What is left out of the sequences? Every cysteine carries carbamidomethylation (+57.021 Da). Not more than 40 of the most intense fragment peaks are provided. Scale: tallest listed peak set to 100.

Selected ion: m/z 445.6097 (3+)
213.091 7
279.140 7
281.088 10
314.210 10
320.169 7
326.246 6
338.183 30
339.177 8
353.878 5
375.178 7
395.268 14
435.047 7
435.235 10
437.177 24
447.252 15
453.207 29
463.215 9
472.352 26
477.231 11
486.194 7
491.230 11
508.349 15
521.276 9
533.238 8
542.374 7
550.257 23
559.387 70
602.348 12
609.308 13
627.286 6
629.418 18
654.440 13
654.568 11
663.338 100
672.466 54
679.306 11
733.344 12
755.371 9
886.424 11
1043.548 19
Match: SIHDPILSLIVK
Match confidence: 0.99
Also possible: none in contention
Modified residues: none
Mass error: +7.7 ppm
Share of listed intensity explained: 52%
Cleavages seen: 6 of 11
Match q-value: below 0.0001
Measured neutral mass: 1333.807 Da
Residues the ladder does not order: S1-H3, L9-K12
Labelled peaks: 314.21 is internal ILS, 320.17 is b3-H2O, 326.25 is internal LIV, 338.18 is b3, 453.21 is b4, 472.35 is y4, 550.26 is b5, 559.39 is y5, 663.34 is b6, 672.47 is y6

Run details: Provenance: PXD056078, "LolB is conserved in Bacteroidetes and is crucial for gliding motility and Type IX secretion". Sample source (organism): Flavobacterium johnsoniae. Proteolysis was carried out with trypsin. Spectra were acquired on timsTOF Pro.